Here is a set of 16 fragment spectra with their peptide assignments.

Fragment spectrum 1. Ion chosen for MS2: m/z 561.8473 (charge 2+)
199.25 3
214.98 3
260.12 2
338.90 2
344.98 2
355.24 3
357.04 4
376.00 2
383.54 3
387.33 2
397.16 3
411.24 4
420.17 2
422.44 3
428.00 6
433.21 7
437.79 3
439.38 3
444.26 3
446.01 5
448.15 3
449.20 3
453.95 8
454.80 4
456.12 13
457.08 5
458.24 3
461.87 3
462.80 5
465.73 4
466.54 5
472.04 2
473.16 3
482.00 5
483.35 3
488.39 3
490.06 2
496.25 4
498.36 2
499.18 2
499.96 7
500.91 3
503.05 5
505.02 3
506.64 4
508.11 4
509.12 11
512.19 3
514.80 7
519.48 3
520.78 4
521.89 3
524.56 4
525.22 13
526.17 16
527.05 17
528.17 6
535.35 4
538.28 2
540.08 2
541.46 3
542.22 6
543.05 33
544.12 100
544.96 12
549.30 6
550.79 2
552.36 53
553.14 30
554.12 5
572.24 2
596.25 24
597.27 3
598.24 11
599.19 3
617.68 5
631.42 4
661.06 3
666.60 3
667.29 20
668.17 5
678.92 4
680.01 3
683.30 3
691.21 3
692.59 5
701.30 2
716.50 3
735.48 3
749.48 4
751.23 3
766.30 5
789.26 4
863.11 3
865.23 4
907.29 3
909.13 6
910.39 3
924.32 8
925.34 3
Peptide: VVSAVAAPPALK
Reliability: 99%
Precursor error: -0.7 ppm; Bond coverage: 6 of 11; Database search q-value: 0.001; Protein match: uracil phosphoribosyltransferase (KP509_11G004700, A0A8T2TLZ7)
Annotated peaks:
y2: 260.12
b4: 357.04
b5: 456.12
b5+i: 457.08
b6-H2O: 509.12
y5: 525.22
b6: 527.05
b6+i: 528.17
prec-H2O^2: 552.36
y6: 596.25
y6+i: 597.27
b7: 598.24
b7+i: 599.19
y7: 667.29
y7+i: 668.17
y10: 924.32
y10+i: 925.34

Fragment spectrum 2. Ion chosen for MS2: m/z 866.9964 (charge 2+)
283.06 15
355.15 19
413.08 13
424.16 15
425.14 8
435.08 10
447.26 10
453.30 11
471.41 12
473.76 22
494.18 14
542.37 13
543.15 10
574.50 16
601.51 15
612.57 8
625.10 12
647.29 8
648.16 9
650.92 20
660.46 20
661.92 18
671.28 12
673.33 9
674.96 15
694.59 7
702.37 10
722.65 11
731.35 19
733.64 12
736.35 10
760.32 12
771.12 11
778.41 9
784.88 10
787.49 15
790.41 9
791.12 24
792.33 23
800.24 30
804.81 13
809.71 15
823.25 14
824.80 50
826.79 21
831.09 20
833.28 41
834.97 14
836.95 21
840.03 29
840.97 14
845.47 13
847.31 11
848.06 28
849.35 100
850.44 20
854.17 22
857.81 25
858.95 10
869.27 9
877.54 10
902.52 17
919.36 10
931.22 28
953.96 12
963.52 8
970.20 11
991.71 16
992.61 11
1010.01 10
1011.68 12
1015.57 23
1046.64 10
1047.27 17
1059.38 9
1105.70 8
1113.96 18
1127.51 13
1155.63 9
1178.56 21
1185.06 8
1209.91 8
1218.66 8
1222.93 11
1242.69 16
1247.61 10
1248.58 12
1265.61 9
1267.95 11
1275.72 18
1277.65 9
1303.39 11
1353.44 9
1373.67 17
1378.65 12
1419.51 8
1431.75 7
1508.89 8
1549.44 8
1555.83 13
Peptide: QLLISYLDSEILVAR
Reliability: 90%
Precursor error: +0.7 ppm; Bond coverage: 6 of 14; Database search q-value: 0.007; Protein match: Plastid lipid-associated protein/fibrillin conserved domain-containing protein (KP509_10G028700, A0A8T2TW04)
Annotated peaks:
b3: 355.15
y7: 787.49
prec-H2O^2: 857.81
y8: 902.52
y9 or b9-H2O: 1015.57
y10: 1178.56
y11-H2O or a11: 1247.61
y11-NH3: 1248.58
y11: 1265.61
b11: 1275.72
y12: 1378.65

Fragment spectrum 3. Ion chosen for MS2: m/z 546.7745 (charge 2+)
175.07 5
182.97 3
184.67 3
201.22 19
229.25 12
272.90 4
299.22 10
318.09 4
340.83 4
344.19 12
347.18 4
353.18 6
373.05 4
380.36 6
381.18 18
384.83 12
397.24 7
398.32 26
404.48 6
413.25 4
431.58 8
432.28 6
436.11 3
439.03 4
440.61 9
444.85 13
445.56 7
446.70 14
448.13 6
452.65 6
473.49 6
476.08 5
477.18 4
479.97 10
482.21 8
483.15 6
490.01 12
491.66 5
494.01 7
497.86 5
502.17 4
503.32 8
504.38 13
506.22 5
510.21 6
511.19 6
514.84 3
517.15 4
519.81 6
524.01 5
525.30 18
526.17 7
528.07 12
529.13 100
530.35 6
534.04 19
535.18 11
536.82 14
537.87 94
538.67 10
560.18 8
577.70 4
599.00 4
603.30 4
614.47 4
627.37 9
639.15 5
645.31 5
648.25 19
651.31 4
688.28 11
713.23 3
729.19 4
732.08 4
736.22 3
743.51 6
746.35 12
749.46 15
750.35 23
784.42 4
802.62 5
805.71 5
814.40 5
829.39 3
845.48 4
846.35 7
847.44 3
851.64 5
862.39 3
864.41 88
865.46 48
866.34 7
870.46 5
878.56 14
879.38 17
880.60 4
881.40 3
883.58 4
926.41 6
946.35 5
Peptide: DIDTTVTEAK
Reliability: 98%
Precursor error: -0.2 ppm; Bond coverage: 6 of 9; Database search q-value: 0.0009; Protein match: Cytochrome b5 heme-binding domain-containing protein (KP509_18G079200, A0A8T2SSS0)
Annotated peaks:
a2 or y2-NH3: 201.22
b2: 229.25
b3: 344.19
y3: 347.18
y4: 448.13
prec-H2O^2: 537.87
b6-H2O: 627.37
b6: 645.31
y6: 648.25
b7: 746.35
y7: 749.46
y8: 864.41
y8+i: 865.46
b9: 946.35

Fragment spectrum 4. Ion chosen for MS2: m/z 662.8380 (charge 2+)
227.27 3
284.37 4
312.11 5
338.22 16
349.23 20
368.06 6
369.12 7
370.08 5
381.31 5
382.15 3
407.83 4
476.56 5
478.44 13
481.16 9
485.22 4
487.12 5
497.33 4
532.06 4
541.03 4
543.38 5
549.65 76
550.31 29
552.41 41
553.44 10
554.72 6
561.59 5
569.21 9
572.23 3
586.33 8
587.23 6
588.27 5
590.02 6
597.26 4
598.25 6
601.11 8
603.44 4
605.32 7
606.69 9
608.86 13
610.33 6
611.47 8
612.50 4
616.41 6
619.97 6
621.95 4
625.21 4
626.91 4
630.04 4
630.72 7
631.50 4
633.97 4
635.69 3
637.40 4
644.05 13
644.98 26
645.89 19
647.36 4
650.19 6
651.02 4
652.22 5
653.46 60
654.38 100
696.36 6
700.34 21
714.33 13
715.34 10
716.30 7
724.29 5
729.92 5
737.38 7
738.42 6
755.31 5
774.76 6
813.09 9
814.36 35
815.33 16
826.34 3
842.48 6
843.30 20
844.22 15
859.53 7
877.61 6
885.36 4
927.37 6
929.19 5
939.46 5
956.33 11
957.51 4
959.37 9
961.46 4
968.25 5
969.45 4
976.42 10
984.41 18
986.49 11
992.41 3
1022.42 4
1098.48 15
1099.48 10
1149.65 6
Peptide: LLNGLNM(ox)GFSSR
Reliability: 99%
Precursor error: +0.7 ppm; Bond coverage: 6 of 11; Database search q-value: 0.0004; Protein match: Pesticidal crystal protein domain-containing protein (KP509_17G043800, A0A8T2STV0)
Annotated peaks:
b2: 227.27
y3: 349.23
b4-NH3: 381.31
y10^2: 549.65
prec-H2O^2: 653.46
y6: 700.34
b7-NH3: 755.31
y7: 814.36
y7+i: 815.33
y8: 927.37
b9-NH3: 959.37
b9: 976.42
y9: 984.41
y10: 1098.48
y10+i: 1099.48

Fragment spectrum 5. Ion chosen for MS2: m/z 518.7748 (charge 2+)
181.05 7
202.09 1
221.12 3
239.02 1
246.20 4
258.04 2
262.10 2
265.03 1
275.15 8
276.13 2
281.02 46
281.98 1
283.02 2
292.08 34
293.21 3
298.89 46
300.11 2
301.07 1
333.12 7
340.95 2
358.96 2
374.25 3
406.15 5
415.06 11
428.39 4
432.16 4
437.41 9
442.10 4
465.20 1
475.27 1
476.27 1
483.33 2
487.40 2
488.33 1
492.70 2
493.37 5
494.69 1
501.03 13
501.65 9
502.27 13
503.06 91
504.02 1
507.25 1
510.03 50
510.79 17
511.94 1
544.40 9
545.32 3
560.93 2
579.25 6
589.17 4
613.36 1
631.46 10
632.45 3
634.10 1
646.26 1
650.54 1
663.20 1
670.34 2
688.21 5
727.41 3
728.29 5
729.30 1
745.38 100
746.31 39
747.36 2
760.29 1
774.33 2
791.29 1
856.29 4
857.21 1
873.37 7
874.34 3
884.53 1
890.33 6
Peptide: YQNSGLQVK
Reliability: 99%
Precursor error: +0.1 ppm; Bond coverage: 8 of 8; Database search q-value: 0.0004; Protein match: UTP--glucose-1-phosphate uridylyltransferase (KP509_39G026800, A0A8T2PZY5)
Annotated peaks:
y2: 246.20
b2-NH3: 275.15
b2: 292.08
y3: 374.25
b3: 406.15
y8^2: 437.41
y4: 487.40
y4+i: 488.33
b4: 493.37
prec-H2O^2: 510.03
y5: 544.40
y5+i: 545.32
y6: 631.46
y6+i: 632.45
y7-H2O: 727.41
y7-NH3: 728.29
y7-NH3+i: 729.30
y7: 745.38
y7+i: 746.31
b8: 890.33

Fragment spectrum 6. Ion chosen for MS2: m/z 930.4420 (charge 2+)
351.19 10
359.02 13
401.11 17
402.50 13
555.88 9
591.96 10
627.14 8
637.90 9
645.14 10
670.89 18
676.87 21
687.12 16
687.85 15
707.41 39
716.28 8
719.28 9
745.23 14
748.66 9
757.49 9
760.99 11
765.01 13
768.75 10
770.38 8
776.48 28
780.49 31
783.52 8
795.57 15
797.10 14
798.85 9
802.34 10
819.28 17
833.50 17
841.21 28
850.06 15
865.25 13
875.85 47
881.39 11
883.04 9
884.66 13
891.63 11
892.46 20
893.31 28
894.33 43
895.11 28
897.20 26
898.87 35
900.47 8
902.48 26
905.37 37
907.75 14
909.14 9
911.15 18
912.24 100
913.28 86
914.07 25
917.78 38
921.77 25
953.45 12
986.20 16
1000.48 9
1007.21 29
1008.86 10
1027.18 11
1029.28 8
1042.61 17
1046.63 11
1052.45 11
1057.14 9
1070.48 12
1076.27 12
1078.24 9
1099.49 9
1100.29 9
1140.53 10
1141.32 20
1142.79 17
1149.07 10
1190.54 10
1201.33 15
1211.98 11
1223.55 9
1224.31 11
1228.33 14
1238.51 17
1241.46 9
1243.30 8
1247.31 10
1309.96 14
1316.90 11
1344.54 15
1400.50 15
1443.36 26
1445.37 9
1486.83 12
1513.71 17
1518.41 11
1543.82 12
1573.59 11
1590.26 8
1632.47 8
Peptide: INMTC(cam)VNQDNGLVEPR
Reliability: 90%
Precursor error: +1.5 ppm; Bond coverage: 7 of 15; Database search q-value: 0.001; Protein match: UBC core domain-containing protein (KP509_19G012500, A0A8T2SJS8)
Annotated peaks:
b3: 359.02
y3: 401.11
b6: 719.28
b7: 833.50
prec-H2O^2: 921.77
b9: 1076.27
b10: 1190.54
y12: 1400.50

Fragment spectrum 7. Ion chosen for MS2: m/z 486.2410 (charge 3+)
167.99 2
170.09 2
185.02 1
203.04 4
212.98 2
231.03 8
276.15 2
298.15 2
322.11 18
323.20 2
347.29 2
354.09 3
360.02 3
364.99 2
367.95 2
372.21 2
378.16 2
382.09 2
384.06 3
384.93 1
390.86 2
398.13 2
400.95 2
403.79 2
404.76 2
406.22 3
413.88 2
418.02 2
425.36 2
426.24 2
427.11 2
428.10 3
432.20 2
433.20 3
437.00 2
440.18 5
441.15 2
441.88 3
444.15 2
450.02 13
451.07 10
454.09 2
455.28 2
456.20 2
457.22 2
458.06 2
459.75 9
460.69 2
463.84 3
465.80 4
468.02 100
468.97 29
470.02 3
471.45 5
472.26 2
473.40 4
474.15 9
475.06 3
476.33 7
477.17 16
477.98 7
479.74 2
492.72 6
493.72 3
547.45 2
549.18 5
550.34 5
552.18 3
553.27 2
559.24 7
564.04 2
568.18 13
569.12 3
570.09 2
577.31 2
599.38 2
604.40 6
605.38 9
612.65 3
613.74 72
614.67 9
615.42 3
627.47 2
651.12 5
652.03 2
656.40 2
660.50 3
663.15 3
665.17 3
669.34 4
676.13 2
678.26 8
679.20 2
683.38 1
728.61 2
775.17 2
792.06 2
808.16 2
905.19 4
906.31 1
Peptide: TEEIPHVVDDFR
Reliability: 99%
Precursor error: +1.2 ppm; Bond coverage: 6 of 11; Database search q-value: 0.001; Protein match: NADH:flavin oxidoreductase/NADH oxidase N-terminal domain-containing protein (KP509_04G057800, A0A8T2V0P9)
Annotated peaks:
a2: 203.04
b2: 231.03
y2: 322.11
b3: 360.02
y3: 437.00
b10^2: 568.18
y10^2: 613.74
y5: 651.12
y5+i: 652.03
y11^2: 678.26

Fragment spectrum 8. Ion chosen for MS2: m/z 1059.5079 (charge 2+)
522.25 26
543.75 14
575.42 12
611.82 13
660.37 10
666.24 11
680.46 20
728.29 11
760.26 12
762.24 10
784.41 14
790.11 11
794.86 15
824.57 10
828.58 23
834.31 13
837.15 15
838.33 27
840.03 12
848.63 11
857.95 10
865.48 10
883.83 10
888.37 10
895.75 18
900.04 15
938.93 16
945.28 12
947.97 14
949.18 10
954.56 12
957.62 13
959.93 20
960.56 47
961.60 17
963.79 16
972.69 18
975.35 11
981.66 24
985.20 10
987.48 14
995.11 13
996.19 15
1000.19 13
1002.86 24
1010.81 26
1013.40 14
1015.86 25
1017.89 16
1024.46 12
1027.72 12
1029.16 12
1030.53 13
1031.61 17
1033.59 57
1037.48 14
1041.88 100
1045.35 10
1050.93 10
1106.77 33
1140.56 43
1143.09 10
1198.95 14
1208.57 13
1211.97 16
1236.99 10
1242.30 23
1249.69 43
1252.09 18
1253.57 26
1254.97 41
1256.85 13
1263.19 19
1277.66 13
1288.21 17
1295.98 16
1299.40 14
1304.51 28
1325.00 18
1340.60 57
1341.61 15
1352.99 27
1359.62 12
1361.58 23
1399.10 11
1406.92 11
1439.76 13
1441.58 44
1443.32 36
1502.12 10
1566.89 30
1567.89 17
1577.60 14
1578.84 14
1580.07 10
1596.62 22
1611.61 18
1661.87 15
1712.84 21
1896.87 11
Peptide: ELYSALTSIQM(ox)GQSADIM(ox)K
Reliability: 99%
Precursor error: -0.4 ppm; Bond coverage: 7 of 18; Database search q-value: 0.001; Protein match: Branched-chain-amino-acid aminotransferase (KP509_24G004000, A0A8T2RS54)
Annotated peaks:
y4: 522.25
y6: 680.46
y8 or b8: 865.48
b9-H2O: 960.56
b9-H2O+i: 961.60
y18^2: 995.11
y10: 1140.56
y11 or b11: 1253.57
y12: 1340.60
y12+i: 1341.61
y13: 1441.58
y16: 1712.84

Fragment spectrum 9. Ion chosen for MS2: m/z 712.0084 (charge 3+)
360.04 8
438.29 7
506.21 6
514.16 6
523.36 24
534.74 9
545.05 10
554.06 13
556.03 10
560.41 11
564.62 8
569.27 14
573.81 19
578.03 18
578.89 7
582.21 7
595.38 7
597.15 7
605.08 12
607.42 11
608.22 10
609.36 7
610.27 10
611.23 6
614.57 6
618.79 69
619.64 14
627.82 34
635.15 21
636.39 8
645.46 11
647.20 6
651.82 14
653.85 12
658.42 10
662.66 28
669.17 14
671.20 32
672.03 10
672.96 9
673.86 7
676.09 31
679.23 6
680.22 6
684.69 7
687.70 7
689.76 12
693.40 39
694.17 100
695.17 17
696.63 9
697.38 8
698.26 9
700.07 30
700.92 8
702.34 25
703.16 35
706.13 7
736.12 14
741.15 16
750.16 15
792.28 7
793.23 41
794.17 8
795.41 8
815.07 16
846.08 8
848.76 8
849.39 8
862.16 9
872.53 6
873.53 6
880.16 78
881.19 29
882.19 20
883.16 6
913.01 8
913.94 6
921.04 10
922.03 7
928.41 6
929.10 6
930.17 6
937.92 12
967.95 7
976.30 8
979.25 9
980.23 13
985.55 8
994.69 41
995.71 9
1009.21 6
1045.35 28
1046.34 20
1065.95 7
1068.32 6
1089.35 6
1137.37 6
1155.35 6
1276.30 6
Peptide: VAHIEQGGEFSVSSAEDMLK
Reliability: 99%
Precursor error: -0.7 ppm; Bond coverage: 12 of 19; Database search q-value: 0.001
Annotated peaks:
y4: 506.21
b10^2: 534.74
b11-H2O^2: 569.27
b11^2: 578.03
y11^2: 607.42
b12-H2O^2: 618.79
b12^2: 627.82
y5: 635.15
b13^2: 671.20
y13^2: 700.07
b15^2: 750.16
b8: 792.28
y7: 793.23
y7+i: 794.17
b16^2: 815.07
b17^2: 872.53
y8: 880.16
y8+i: 881.19
b18^2: 937.92
y9: 979.25
b19^2: 994.69
b10: 1068.32
b11-H2O: 1137.37
b11: 1155.35

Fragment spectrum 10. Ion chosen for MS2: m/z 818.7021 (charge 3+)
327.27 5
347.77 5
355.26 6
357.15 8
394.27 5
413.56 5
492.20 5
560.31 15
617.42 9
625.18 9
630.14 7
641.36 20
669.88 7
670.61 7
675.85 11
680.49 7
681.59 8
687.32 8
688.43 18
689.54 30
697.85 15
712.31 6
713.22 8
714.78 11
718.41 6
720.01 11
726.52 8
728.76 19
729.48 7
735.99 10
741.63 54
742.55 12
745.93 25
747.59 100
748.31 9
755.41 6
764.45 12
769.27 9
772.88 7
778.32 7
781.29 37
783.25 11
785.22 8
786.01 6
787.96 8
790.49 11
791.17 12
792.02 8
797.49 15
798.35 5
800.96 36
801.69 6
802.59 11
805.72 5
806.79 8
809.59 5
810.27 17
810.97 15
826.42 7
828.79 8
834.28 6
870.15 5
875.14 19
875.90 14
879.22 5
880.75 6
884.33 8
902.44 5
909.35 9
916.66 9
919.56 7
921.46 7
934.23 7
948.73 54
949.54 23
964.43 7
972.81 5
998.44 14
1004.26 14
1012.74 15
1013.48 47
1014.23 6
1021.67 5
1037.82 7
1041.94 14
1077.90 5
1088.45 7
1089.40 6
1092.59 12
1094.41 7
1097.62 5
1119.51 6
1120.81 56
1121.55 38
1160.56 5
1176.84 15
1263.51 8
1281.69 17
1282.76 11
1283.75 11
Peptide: LTSQEM(ox)EEIEEFFHADAAAGGR
Reliability: 99%
Precursor error: +1.6 ppm; Bond coverage: 11 of 21; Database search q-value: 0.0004; Protein match: NADP-dependent oxidoreductase domain-containing protein (KP509_10G068000, A0A8T2U5X2)
Annotated peaks:
y11^2: 560.31
y7: 617.42
y12^2: 625.18
y18^3: 675.85
y8: 688.43
y13^2: 689.54
y14^2: 745.93
y20^3: 747.59
y21^3: 781.29
y15^2: 810.27
y16^2 or b14-H2O^2: 875.14
b15^2: 919.56
y17^2: 948.73
b8: 964.43
b17^2 or y18^2: 1012.74
y11: 1119.51
y20^2: 1120.81

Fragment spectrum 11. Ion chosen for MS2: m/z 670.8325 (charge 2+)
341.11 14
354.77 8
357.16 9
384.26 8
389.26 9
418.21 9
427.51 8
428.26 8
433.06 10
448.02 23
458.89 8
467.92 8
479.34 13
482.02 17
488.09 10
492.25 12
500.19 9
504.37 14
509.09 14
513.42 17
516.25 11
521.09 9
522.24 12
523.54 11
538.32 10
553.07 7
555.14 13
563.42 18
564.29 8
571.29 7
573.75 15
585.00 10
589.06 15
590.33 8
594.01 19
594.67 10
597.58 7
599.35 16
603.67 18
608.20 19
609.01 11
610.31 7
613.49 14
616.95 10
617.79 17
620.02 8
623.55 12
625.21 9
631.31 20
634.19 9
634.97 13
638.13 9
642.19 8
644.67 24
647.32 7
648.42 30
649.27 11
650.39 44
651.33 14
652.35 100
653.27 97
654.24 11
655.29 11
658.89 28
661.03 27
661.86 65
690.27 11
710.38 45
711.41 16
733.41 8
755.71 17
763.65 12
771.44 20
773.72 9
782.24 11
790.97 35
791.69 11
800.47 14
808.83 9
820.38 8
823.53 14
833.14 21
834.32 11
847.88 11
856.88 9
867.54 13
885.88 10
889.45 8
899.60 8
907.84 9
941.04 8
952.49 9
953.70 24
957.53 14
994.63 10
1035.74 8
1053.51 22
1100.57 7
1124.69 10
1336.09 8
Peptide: DTATEIFESSIK
Reliability: 90%
Precursor error: -0.2 ppm; Bond coverage: 7 of 11; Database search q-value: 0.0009; Protein match: Protein disulfide-isomerase (KP509_28G020200, A0A8T2RBT0)
Annotated peaks:
b4: 389.26
b5-H2O: 500.19
y5: 563.42
y5+i: 564.29
y11^2 or b6-H2O: 613.49
b6: 631.31
prec-H2O^2: 661.86
y6: 710.38
y6+i: 711.41
y7: 823.53
b8-H2O: 889.45
y8: 952.49
b9: 994.63
y9-H2O: 1035.74
y9: 1053.51
y10: 1124.69

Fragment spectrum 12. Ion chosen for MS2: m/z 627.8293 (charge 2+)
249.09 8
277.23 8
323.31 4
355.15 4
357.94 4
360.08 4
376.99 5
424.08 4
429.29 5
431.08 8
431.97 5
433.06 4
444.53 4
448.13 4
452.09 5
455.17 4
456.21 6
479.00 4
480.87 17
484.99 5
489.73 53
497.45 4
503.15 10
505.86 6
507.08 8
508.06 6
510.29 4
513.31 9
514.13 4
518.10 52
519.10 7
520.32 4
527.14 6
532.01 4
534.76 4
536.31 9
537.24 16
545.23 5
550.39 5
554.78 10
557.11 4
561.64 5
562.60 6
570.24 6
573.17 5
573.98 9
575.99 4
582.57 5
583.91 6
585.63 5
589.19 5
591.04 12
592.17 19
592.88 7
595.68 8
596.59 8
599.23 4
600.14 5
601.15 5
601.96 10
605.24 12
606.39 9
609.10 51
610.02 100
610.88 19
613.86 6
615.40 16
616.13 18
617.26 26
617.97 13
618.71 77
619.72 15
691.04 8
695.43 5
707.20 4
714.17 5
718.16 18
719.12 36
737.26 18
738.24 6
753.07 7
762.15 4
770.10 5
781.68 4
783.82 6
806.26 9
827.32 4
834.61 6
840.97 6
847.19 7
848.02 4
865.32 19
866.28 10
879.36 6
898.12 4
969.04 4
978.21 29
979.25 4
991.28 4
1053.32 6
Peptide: LYLM(ox)TVSANAR
Reliability: 99%
Precursor error: +0.2 ppm; Bond coverage: 7 of 10; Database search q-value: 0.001; Protein match: PsbP C-terminal domain-containing protein (KP509_35G021700, A0A8T2QFQ6)
Annotated peaks:
a2: 249.09
y3: 360.08
y4: 431.08
y9^2: 489.73
y5: 518.10
b4: 537.24
y6-H2O: 599.23
y6: 617.26
prec-H2O^2: 618.71
y7: 718.16
b6-H2O: 719.12
b6: 737.26
b6+i: 738.24
b7-H2O: 806.26
y8: 865.32
y8+i: 866.28
y9: 978.21
y9+i: 979.25

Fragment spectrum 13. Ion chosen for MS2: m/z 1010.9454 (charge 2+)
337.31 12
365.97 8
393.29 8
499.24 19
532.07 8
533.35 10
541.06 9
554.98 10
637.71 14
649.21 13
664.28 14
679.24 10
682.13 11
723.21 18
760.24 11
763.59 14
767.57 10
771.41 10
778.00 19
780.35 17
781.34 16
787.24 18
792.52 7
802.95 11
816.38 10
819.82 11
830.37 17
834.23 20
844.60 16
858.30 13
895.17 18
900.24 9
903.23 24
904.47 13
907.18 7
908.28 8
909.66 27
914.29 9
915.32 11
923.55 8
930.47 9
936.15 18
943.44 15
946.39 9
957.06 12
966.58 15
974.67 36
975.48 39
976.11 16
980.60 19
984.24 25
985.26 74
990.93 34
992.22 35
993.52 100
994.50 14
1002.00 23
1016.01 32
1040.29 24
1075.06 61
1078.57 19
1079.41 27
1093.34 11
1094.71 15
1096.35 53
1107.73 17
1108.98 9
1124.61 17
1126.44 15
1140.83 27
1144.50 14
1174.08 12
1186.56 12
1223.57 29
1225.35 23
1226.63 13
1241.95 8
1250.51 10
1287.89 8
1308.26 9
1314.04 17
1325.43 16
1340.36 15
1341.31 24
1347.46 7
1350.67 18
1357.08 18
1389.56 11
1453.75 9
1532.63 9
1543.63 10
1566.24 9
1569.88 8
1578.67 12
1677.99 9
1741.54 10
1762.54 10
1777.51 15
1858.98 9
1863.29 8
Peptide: ESGFM(ox)LDFGEDESGLFPK
Reliability: 90%
Precursor error: -0.5 ppm; Bond coverage: 3 of 17; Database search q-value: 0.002; Protein match: Flavin-containing monooxygenase (KP509_34G041100, A0A8T2QKK6)
Annotated peaks:
a4: 393.29
a8: 915.32
b8: 943.44
y17^2: 946.39
prec-H2O^2: 1002.00
y10: 1078.57
y13: 1453.75

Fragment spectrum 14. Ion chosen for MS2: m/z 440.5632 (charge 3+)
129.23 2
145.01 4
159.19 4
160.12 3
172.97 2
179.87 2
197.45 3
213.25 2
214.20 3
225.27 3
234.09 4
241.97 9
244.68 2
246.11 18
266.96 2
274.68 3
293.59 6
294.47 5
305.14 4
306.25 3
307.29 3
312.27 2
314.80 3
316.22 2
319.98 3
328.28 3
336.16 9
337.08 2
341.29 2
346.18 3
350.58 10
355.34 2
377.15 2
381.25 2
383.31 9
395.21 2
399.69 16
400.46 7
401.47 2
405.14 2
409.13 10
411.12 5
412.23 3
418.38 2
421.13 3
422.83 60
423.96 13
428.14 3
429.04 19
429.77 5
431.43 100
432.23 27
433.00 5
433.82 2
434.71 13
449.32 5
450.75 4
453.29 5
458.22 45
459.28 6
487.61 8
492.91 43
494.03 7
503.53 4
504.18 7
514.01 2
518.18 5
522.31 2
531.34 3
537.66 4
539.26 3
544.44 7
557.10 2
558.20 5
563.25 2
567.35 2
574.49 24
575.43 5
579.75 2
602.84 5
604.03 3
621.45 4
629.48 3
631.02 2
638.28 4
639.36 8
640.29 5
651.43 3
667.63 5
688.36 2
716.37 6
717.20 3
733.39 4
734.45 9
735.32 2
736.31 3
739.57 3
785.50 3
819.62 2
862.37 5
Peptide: DGYWVLKPDAR
Reliability: 99%
Precursor error: +0.6 ppm; Bond coverage: 7 of 10; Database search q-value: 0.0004; Protein match: Ferredoxin--nitrite reductase, chloroplastic (KP509_19G051000, A0A8T2SM98)
Annotated peaks:
imm W: 159.19
b2: 172.97
y2: 246.11
b3: 336.16
y6^2: 350.58
y9^3: 383.31
y7^2: 399.69
b7-H2O^2: 422.83
b7^2: 431.43
prec-H2O^3: 434.71
y4: 458.22
y4+i: 459.28
y8^2: 492.91
b4: 522.31
y9^2: 574.49
b6: 734.45
b6+i: 735.32
b7: 862.37

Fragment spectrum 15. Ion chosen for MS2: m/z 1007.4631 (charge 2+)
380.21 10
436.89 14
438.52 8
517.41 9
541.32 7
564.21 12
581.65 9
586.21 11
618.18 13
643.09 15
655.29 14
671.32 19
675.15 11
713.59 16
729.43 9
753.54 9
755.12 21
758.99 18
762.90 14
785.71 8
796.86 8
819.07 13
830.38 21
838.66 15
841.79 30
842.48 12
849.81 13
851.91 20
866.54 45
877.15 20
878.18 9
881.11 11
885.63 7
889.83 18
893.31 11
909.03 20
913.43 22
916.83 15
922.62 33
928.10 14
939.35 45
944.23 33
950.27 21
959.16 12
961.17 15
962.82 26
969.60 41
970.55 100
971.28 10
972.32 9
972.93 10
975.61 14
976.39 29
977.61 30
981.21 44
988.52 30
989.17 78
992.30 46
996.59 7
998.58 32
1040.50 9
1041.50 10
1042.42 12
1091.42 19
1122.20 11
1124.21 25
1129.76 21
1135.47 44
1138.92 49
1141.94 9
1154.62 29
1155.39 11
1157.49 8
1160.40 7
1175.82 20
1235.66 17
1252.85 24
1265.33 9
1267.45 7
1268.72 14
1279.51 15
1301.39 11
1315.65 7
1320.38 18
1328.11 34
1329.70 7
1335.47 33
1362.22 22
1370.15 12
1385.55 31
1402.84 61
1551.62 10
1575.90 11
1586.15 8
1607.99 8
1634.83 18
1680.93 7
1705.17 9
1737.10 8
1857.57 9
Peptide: EAGC(cam)DTIILAGAEYGSGSSR
Reliability: 90%
Precursor error: +0.4 ppm; Bond coverage: 6 of 19; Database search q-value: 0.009; Protein match: Aconitate hydratase (KP509_20G029300, A0A8T2SEQ8)
Annotated peaks:
y7: 713.59
b7-H2O: 729.43
y8 or b8-H2O: 842.48
y9: 913.43
y10: 970.55
prec-H2O^2: 998.58
y11: 1041.50
y12: 1154.62
y13: 1267.45

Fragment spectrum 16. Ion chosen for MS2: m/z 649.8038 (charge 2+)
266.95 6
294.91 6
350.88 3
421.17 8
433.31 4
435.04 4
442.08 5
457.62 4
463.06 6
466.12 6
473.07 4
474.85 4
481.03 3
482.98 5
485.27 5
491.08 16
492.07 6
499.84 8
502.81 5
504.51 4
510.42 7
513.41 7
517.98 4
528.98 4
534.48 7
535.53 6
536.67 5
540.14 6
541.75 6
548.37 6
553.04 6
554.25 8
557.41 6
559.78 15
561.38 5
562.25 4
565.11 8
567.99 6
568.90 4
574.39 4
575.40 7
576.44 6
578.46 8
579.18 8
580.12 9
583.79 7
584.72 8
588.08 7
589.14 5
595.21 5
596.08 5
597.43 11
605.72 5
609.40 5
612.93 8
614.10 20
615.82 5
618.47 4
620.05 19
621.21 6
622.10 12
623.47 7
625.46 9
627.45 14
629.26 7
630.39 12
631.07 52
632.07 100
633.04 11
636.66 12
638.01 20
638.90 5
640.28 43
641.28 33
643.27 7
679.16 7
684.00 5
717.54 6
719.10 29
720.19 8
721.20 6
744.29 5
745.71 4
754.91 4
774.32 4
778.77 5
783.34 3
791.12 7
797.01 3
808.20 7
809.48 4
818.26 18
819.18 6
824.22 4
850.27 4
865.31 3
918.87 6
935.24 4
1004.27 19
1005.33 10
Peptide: FFGEVVEGSDGR
Reliability: 99%
Precursor error: -0.6 ppm; Bond coverage: 6 of 11; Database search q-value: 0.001; Protein match: Alpha-1,4 glucan phosphorylase (KP509_11G073600, A0A8T2TR40)
Annotated peaks:
a2: 266.95
b2: 294.91
b4-H2O: 463.06
y5-H2O: 473.07
b4: 481.03
y5: 491.08
y5+i: 492.07
b5: 580.12
y6: 620.05
y6+i: 621.21
b6: 679.16
y7: 719.10
y7+i: 720.19
b7: 808.20
y8: 818.26
y8+i: 819.18
b8: 865.31
y10: 1004.27
y10+i: 1005.33

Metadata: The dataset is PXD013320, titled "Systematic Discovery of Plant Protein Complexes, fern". This sample is of Ceratopteris richardii origin. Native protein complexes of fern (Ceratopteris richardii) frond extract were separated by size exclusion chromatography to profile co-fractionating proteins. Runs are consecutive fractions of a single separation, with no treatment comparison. Digestion: trypsin. Data were collected on Orbitrap Fusion. Fragments were measured at unit resolution, so match them within 0.5 m/z.